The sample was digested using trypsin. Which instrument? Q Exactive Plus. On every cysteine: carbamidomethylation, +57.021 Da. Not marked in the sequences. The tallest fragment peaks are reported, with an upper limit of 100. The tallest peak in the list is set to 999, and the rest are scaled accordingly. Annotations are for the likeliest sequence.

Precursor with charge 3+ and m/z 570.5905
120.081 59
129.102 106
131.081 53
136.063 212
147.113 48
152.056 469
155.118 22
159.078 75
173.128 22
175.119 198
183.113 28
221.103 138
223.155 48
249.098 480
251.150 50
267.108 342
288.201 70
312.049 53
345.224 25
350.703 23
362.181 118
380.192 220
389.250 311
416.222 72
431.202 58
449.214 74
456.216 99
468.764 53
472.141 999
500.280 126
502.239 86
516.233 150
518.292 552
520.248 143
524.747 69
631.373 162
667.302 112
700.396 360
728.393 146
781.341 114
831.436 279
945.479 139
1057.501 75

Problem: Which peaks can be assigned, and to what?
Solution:
175.119	y(1)
223.155	HI-28 internal
249.098	b(2)-18
251.150	HI internal
267.108	b(2)
288.201	y(2)
350.703	y(6)-98(2+)
362.181	b(3)-18
380.192	b(3)
389.250	y(3)
416.222	y(7)-98(2+)
449.214	b(4)-18
500.280	y(4)-18
518.292	y(4)
520.248	b(5)-18
631.373	y(5)
667.302	b(6)
700.396	y(6)-98
781.341	b(7)
831.436	y(7)-98
945.479	y(8)-98

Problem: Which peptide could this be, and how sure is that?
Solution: EHISAENMS[Phospho]LETLR (99%)